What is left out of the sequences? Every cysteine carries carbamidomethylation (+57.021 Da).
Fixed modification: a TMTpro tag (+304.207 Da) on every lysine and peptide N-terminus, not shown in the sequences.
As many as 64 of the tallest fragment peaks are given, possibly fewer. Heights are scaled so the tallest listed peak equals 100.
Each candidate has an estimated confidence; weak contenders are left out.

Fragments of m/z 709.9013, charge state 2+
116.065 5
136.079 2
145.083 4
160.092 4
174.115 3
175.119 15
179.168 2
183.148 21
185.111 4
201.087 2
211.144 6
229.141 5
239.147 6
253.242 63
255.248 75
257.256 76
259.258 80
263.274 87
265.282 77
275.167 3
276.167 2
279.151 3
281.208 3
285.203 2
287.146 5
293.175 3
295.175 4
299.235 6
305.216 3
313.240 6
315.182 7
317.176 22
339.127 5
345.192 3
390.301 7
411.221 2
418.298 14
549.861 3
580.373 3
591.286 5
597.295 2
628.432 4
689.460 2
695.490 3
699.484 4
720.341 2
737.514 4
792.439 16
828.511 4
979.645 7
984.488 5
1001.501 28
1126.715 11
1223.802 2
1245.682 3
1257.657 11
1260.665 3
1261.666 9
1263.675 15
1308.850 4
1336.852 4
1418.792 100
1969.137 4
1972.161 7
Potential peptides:
1. IPLAEWETR [0.90]
Formula: C59[13C]7H104N14[15N]2O18; Calculated mass: 1417.7890 Da; Order taken from the database: P2-L3, W6-E7
Peak identities: [(1418.79, "precursor"), (1001.50, "y8"), (175.12, "y1"), (418.30, "b1"), (390.30, "a1"), (591.29, "y4"), (984.49, "y8-NH3"), (287.15, "y4-H2O++"), (699.48, "b4"), (828.51, "b5"), (628.43, "b3"), (305.22, "whole tag"), (276.17, "y2"), (720.34, "y5")]
Probably mixed in: KIEFPLPDEK [z=3] - y4 792.44, b3 979.65, b4 1126.72, b6 1336.85

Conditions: The material is from Cricetulus griseus. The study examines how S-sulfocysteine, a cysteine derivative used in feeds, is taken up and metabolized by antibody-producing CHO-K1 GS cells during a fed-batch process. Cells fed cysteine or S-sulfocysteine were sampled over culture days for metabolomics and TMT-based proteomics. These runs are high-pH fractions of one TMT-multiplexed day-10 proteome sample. The sample: run type: fraction series; strain: CHO-K1 GS; material: cells; extract: tryptic peptides, high pH reversed-phase fraction; fraction: fraction 3. The proteins had been digested by trypsin. Instrument: timsTOF Pro.